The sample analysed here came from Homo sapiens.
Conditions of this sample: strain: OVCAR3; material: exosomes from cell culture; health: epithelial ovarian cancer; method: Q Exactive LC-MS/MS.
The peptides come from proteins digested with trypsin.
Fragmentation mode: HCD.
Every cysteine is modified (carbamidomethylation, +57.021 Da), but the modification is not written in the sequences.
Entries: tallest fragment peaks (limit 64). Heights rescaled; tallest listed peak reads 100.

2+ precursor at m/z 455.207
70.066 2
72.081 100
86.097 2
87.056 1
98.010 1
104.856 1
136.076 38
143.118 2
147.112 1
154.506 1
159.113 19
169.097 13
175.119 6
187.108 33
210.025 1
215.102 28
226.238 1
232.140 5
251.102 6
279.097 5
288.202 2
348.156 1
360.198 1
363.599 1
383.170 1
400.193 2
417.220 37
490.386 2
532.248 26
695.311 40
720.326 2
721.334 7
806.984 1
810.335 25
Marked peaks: y1 = 175.12; y2 = 232.14; y3 = 360.20; y4 = 417.22; y5 = 532.25; y6 = 695.31; y6^2 = 348.16; y7 = 810.34; b2 = 215.10; y4-NH3 = 400.19; a2 = 187.11; int(DY-CO) = 251.10; int(DY) = 279.10; imm(V) = 72.08; imm(Y) = 136.08
Putative IDs: {"VDYDGQGR": "very strong"}
Modified residues: none | Elemental formula: C37H56N12O15 | Calculated monoisotopic mass: 908.3988 Da | Protein match: Teneurin-3 (TENM3, Q9P273) | Position in protein: 1841-1848 | Observed mass: 908.399 Da | Order taken from the database: none